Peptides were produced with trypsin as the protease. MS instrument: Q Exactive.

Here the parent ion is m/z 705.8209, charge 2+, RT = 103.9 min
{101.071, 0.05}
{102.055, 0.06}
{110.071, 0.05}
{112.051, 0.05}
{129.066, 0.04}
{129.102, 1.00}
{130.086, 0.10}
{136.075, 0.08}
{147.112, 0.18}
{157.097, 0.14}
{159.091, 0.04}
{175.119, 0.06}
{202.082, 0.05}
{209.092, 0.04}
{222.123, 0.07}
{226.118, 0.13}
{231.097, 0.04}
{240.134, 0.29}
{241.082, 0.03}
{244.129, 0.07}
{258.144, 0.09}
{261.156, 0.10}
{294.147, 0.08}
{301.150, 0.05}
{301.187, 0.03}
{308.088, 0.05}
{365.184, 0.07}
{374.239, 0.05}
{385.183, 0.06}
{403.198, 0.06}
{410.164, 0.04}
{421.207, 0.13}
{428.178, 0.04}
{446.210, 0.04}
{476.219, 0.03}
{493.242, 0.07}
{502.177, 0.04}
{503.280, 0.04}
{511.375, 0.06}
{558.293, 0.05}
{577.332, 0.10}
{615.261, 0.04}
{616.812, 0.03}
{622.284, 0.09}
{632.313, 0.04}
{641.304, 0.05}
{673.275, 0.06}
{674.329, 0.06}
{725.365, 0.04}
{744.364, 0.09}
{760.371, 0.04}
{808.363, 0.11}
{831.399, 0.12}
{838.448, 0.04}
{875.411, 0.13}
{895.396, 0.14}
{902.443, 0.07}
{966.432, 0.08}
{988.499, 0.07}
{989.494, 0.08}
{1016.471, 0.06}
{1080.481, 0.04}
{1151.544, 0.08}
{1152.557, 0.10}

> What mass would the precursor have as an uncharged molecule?
Applying (m/z − 1.00728) × 2 yields 1409.627 Da.

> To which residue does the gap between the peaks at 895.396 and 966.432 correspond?
The spacing of 71.036 matches alanine (A), whose residue mass is 71.037.

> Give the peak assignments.
| m/z | ion |
|---|---|
| 147.11 | y1 +K |
| 294.15 | y2 +M(ox) |
| 365.18 | y3 +A |
| 493.24 | y4 +Q |
| 622.28 | y5 +E |
| 808.36 | y6 +W |
| 895.40 | y7 +S |
| 966.43 | y8 +A |
| 1080.48 | y9 +N |
| 157.10 | b2 +GV |
| 244.13 | b3 +S |
| 130.09 | y1-NH3 |
| 301.19 | y3-CH4SO |
| 476.22 | y4-NH3 |
| 744.36 | y6-CH4SO |
| 831.40 | y7-CH4SO |
| 1016.47 | y9-CH4SO |
| 226.12 | b3-H2O |
| 428.18 | b5-NH3 |
| 129.10 | a2 |
| 202.08 | SN internal |
| 101.07 | imm Q |
| 102.06 | imm E |
| 159.09 | imm W |

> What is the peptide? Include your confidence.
{"GVSSNASWEQAM(ox)K": "very high, 99%"}
Likely also present: EKYIDQEELNK, charge 2, m/z 704.85; its peaks: b2 258.14, y2 261.16, y3 374.24, b3 421.21, y4 503.28, y7 875.41